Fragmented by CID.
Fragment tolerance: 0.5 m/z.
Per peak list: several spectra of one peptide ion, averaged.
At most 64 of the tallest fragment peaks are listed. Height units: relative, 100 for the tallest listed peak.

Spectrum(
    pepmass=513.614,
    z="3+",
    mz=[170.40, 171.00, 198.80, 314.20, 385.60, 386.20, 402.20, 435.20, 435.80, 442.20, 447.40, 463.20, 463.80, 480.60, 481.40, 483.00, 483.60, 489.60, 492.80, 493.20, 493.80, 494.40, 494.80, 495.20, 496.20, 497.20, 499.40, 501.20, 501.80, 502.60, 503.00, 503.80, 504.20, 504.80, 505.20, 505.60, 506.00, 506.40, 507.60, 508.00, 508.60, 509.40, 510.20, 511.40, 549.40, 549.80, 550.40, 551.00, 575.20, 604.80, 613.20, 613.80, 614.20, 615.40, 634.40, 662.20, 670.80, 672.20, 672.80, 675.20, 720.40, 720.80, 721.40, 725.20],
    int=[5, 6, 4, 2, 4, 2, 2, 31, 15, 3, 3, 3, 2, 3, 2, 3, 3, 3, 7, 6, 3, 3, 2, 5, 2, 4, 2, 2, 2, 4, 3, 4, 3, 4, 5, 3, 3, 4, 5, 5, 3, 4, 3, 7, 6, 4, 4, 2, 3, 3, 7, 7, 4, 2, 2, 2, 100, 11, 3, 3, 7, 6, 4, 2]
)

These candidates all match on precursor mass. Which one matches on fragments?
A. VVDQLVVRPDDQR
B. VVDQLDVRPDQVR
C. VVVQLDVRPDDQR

Answer: B
The number of matched b and y ions is 9 for A, 14 for B and 5 for C.

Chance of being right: 99%
Peak labels: b3 314.20, y3 402.20, y7++ 435.20, b4 442.20, y11++ 670.80